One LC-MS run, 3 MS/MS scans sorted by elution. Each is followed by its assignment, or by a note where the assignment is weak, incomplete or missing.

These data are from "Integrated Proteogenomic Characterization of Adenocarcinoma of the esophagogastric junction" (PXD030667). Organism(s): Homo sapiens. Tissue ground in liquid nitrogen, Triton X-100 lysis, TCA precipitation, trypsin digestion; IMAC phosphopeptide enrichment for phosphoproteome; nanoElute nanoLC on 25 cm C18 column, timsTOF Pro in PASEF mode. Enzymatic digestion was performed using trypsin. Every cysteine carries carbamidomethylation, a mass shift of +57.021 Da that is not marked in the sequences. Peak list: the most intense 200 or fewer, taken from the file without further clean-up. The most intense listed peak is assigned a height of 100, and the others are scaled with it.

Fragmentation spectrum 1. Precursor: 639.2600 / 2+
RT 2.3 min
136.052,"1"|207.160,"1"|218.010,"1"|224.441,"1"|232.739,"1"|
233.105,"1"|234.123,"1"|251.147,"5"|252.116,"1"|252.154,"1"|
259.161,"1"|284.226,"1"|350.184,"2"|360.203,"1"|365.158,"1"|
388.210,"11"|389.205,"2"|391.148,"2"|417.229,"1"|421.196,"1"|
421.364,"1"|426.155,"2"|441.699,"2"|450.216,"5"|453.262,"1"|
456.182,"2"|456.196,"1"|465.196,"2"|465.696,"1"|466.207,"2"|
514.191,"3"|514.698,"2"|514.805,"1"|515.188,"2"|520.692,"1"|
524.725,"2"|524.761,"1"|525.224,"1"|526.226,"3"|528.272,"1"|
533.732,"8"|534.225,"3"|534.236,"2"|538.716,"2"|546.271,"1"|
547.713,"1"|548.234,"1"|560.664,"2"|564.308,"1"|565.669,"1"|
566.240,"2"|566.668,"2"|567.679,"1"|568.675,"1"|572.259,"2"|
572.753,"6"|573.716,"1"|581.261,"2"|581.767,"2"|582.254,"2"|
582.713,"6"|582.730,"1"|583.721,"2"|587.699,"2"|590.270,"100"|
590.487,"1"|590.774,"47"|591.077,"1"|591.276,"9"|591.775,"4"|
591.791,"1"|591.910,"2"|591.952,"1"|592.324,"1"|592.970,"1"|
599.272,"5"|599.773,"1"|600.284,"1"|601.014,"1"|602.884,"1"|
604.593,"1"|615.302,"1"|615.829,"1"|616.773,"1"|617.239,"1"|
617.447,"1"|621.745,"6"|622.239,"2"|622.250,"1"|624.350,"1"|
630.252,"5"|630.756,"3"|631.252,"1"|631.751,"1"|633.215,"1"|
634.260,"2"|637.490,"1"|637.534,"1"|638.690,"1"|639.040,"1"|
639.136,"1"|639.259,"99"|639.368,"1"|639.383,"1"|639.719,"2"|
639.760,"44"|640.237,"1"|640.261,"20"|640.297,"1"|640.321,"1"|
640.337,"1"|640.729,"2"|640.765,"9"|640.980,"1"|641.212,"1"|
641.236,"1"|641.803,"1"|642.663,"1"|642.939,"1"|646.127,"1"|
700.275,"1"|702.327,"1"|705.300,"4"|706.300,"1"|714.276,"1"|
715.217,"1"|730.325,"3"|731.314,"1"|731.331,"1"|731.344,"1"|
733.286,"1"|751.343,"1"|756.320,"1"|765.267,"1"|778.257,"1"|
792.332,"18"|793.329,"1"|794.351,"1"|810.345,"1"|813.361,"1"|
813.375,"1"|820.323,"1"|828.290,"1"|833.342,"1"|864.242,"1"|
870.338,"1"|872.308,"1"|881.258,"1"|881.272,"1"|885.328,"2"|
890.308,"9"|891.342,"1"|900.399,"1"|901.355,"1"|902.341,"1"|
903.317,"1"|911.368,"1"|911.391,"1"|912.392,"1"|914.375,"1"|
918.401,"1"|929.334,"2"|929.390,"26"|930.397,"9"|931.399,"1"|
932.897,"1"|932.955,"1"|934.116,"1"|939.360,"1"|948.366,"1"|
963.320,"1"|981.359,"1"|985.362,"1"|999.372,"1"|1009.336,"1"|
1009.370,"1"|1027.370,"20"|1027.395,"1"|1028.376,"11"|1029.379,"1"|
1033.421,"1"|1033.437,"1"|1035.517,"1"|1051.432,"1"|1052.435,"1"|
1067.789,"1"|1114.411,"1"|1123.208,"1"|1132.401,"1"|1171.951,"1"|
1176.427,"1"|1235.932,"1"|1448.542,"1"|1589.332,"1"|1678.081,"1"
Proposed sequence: LHHSAS[Phospho]DTSDK (confidence 90%); else LHHS[Phospho]ASDTSDK (confidence 10%)
The peaks do not settle the modification site.
Elemental formula: C48H77N16O23P
From protein: Rho GTPase-activating protein 15 (ARHGAP15, Q53QZ3)
Observed mass: 1276.505 Da
What each peak is for the leading candidate:
| m/z | ion |
|---|---|
| 251.15 | b2 |
| 388.21 | b3 |
| 450.22 | y4 |
| 456.18 | b8-H2O++ |
| 465.20 | y9-H3PO4++ |
| 465.70 | y9-H3PO4++ 13C |
| 514.19 | y9++ |
| 528.27 | b5-H2O |
| 533.73 | y10-H3PO4++ |
| 534.24 | y10-H3PO4++ 13C |
| 546.27 | b5 |
| 573.72 | y10-H2O++ |
| 582.71 | y10++ |
| 590.27 | precursor-H3PO4++ |
| 590.77 | precursor-H3PO4++ 13C |
| 591.28 | precursor-H3PO4++ 13C2 |
| 591.78 | precursor-H3PO4++ 13C3 |
| 615.30 | b6-H3PO4 |
| 630.25 | precursor-H2O++ |
| 630.76 | precursor-H2O++ 13C |
| 634.26 | y6-H3PO4 |
| 639.26 | precursor++ |
| 705.30 | y7-H3PO4 |
| 706.30 | y7-H3PO4 13C |
| 715.22 | y6-NH3 |
| 730.33 | b7-H3PO4 |
| 731.33 | b7-H3PO4 13C |
| 792.33 | y8-H3PO4 |
| 793.33 | y8-H3PO4 13C |
| 828.29 | b7 |
| 872.31 | y8-H2O |
| 890.31 | y8 |
| 901.36 | a8 |
| 918.40 | b9-H3PO4 |
| 929.33 | b8 |
| 929.39 | y9-H3PO4 |
| 930.40 | y9-H3PO4 13C |
| 931.40 | y9-H3PO4 13C2 |
| 1009.37 | y9-H2O |
| 1027.37 | y9 |
| 1028.38 | y9 13C |
| 1029.38 | y9 13C2 |
| 1033.42 | b10-H3PO4 |

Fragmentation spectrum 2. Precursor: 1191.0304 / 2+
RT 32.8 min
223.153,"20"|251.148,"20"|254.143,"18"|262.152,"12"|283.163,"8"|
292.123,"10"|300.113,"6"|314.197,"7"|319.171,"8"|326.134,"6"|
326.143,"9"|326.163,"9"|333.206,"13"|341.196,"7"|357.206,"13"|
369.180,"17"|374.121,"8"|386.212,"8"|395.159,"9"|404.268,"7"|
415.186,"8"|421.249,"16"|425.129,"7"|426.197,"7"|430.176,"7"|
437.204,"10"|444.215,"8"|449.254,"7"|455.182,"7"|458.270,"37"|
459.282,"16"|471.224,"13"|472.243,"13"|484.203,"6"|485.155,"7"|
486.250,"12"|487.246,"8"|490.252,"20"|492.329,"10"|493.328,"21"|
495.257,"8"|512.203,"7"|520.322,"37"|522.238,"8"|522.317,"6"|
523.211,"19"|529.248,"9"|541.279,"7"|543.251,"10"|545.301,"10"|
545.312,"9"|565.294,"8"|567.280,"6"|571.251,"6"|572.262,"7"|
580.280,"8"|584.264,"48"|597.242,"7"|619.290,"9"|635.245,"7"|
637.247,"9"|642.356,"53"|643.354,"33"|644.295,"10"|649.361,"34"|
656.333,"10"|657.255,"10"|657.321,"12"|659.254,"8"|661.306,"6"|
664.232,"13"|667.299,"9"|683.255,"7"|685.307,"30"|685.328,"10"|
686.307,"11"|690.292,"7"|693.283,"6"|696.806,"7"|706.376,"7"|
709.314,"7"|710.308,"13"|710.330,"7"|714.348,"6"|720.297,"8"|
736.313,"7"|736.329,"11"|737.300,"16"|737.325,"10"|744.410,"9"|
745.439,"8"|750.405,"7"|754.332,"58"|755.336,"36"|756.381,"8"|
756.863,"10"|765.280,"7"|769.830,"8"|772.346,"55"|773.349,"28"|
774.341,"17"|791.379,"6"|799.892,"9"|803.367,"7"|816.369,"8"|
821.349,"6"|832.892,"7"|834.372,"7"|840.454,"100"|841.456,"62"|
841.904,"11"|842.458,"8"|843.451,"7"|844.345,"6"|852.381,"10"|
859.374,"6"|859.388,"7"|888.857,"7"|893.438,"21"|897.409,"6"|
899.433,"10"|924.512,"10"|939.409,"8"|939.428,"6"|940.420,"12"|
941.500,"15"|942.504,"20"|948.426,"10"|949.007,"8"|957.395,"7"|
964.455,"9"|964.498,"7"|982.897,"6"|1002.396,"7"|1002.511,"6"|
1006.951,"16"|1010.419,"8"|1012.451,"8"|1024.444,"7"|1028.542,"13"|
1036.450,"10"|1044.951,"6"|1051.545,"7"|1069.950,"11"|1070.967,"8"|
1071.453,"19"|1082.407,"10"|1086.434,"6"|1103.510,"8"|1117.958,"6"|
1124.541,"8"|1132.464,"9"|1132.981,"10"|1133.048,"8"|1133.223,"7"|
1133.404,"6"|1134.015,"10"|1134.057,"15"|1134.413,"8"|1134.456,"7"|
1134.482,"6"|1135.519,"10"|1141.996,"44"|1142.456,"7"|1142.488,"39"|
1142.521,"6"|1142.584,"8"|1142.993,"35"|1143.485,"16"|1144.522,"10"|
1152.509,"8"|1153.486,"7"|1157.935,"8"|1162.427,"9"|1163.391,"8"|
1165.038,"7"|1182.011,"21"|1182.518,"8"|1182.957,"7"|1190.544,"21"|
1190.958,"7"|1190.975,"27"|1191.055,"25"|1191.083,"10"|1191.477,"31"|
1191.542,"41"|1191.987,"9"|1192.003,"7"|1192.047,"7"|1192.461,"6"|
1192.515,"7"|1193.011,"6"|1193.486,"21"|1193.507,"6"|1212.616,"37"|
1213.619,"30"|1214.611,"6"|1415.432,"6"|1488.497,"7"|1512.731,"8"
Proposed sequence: AS[Phospho]LDSQTSPDSPSSTPTPSPVSR (confidence 45%); else ASLDSQTS[Phospho]PDSPSSTPTPSPVSR (confidence 25%); else ASLDS[Phospho]QTSPDSPSSTPTPSPVSR (confidence 20%); else ASLDSQT[Phospho]SPDSPSSTPTPSPVSR (confidence 5%)
The peaks do not settle the modification site.
From protein: Rho guanine nucleotide exchange factor 15 (ARHGEF15, O94989)
Observed mass: 2380.046 Da
What each peak is for the leading candidate:
| m/z | ion |
|---|---|
| 262.15 | y2 |
| 369.18 | b4-H3PO4 |
| 458.27 | y4 |
| 484.20 | int. PDSPS |
| 545.30 | y5 |
| 584.26 | b6-H3PO4 |
| 642.36 | y6 |
| 643.35 | y6 13C |
| 664.23 | b6-H2O |
| 685.31 | b7-H3PO4 |
| 686.31 | b7-H3PO4 13C |
| 756.38 | y15++ |
| 765.28 | b7-H2O |
| 772.35 | b8-H3PO4 |
| 773.35 | b8-H3PO4 13C |
| 791.38 | y16-NH3++ |
| 799.89 | y16++ |
| 840.45 | y8 |
| 841.46 | y8 13C |
| 841.90 | y17-NH3++ |
| 842.46 | y8 13C2 |
| 941.50 | y9 |
| 1006.95 | y20-NH3++ |
| 1028.54 | y10 |
| 1071.45 | b11-H3PO4 |
| 1082.41 | b10 |
| 1182.01 | precursor-H2O++ |
| 1182.52 | precursor-H2O++ 13C |
| 1212.62 | y12 |
| 1213.62 | y12 13C |

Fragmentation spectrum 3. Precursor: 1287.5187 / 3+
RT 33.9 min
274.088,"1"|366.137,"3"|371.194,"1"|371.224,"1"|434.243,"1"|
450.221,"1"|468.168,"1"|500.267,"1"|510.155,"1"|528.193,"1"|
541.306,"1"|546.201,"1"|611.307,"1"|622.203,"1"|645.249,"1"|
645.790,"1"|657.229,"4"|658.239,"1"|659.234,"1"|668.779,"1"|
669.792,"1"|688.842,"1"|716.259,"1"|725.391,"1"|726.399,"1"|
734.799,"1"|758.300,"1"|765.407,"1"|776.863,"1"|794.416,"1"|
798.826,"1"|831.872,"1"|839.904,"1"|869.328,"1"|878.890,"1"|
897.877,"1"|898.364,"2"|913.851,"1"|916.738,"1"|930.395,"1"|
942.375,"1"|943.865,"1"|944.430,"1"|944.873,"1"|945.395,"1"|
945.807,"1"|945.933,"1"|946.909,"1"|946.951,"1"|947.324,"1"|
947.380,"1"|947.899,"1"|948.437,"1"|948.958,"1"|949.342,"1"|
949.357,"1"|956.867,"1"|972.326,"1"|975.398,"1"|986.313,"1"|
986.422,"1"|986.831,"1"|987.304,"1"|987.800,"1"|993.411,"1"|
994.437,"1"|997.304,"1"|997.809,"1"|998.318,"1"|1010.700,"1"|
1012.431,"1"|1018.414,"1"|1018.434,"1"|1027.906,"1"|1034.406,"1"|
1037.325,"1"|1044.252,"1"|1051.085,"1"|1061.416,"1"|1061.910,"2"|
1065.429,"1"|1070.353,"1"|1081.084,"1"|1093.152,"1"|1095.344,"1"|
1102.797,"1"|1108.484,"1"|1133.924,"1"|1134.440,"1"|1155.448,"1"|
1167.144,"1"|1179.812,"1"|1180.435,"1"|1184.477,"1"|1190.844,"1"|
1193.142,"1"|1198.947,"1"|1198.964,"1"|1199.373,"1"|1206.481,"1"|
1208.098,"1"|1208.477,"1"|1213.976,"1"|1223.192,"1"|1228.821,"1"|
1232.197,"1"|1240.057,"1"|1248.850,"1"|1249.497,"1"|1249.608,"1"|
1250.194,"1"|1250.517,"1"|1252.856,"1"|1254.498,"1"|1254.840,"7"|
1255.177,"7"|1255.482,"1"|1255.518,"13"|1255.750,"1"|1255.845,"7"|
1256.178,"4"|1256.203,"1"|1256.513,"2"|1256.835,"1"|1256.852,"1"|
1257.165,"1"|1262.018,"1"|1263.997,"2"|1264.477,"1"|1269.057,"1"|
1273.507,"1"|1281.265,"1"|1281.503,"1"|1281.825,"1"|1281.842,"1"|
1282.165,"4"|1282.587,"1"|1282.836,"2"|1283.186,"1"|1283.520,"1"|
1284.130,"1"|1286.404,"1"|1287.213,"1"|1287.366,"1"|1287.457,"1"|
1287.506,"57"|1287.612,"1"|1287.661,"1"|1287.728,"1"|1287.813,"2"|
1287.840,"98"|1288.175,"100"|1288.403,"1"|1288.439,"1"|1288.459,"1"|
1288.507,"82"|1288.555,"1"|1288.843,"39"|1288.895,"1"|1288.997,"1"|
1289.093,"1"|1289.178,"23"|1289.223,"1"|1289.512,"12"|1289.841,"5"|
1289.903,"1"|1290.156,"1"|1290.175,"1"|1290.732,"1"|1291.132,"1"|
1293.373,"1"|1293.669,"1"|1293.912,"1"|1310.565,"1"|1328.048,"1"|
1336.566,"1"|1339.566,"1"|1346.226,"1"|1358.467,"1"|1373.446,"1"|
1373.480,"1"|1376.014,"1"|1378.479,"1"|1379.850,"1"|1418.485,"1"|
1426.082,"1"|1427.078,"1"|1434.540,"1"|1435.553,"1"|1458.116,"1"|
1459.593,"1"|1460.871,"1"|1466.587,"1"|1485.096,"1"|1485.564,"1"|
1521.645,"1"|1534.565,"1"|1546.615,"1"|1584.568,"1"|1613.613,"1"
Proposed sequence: IKEEPVS[Phospho]EEGEEDEEQEAEEEPMDTS[Phospho]PSGLHSK (confidence 40%); else IKEEPVS[Phospho]EEGEEDEEQEAEEEPMDTSPS[Phospho]GLHSK (confidence 15%)
The peaks do not settle the modification site.
Observed mass: 3859.534 Da
What each peak is for the leading candidate:
| m/z | ion |
|---|---|
| 371.22 | b3 |
| 500.27 | b4 |
| 541.31 | y5 |
| 611.31 | y6-NH3 |
| 668.78 | y12++ |
| 669.79 | b12-H3PO4++ |
| 725.39 | y7 |
| 765.41 | b7-H3PO4 |
| 794.42 | y8-H3PO4 |
| 975.40 | b8-NH3 |
| 1133.92 | b19++ |
| 1155.45 | y20++ |
| 1213.98 | b21-H3PO4++ |
| 1254.84 | precursor-H3PO4+++ |
| 1255.18 | precursor-H3PO4+++ 13C |
| 1255.52 | precursor-H3PO4+++ 13C2 |
| 1255.85 | precursor-H3PO4+++ 13C3 |
| 1281.50 | precursor-H2O+++ |
| 1281.84 | precursor-H2O+++ 13C |
| 1282.17 | precursor-H2O+++ 13C2 |
| 1287.51 | precursor+++ |
| 1328.05 | b23-H3PO4++ |
| 1336.57 | y12 |
| 1434.54 | b24++ |
| 1534.57 | b13-NH3 |